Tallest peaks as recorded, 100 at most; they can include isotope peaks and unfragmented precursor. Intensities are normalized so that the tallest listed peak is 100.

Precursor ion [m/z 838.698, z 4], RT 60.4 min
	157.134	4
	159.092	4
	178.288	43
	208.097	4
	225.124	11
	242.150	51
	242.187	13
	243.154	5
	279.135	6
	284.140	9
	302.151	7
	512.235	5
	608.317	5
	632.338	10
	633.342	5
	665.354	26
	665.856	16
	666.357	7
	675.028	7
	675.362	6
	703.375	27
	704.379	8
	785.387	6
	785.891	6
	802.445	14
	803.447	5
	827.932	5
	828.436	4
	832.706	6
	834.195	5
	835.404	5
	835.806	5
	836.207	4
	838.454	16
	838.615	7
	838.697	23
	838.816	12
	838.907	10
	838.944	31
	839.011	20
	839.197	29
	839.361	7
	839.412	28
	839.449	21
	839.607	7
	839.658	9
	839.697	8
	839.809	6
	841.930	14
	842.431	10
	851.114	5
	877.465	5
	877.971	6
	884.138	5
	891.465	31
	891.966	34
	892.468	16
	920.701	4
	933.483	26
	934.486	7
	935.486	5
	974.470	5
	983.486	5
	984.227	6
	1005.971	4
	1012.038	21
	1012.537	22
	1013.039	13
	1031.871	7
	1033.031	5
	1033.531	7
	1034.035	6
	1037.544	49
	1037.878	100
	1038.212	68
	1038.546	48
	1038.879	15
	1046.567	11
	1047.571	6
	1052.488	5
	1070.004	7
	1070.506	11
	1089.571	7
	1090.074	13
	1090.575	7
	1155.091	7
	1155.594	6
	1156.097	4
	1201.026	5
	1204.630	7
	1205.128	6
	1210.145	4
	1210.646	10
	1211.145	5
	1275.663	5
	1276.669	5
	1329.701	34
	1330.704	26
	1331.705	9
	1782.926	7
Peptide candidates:
1. LQPGDEIIVSVAEHHANLVPWLMVAQQTGAK (very likely, 90%)
Theoretical neutral mass: 3350.7445 Da | Intensity explained: 60% | Bonds covered: 7 of 30 | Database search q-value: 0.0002 | Precursor neutral mass: 3350.763 Da
Peak assignments:
159.092  W immonium
225.124  b2-NH3
242.150  b2
243.154  b2 13C
284.140  internal-PW
512.235  internal-PGDEI
608.317  y11-NH3++
632.338  y6
633.342  y6 13C
665.354  y12++
665.856  y12++ 13C
666.357  y12++ 13C2
675.028  b19+++
675.362  b19+++ 13C
703.375  y7
704.379  y7 13C
802.445  y8
803.447  y8 13C
834.195  precursor-H2O++++
838.697  precursor++++
838.944  precursor++++ 13C
839.197  precursor++++ 13C2
839.449  precursor++++ 13C3
933.483  y9
934.486  y9 13C
935.486  y9 13C2
1012.038  b19++
1012.537  b19++ 13C
1013.039  b19++ 13C2
1037.544  y29+++
1037.878  y29+++ 13C
1038.212  y29+++ 13C2
1038.546  y29+++ 13C3
1046.567  y10
1047.571  y10 13C
1210.145  b22++
1210.646  b22++ 13C
1211.145  b22++ 13C2
1275.663  b23++
1329.701  y12
1330.704  y12 13C
1331.705  y12 13C2

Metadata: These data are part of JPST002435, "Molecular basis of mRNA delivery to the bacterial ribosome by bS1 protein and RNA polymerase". Species sampled: Escherichia coli. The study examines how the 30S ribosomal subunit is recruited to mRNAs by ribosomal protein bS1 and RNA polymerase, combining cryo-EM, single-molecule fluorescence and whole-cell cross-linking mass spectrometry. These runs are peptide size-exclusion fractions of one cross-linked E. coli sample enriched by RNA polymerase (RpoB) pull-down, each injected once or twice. Sample details: fraction: peptide SEC fraction 6. Digestion: trypsin. Fragmentation: HCD; instrument: Orbitrap Fusion Lumos.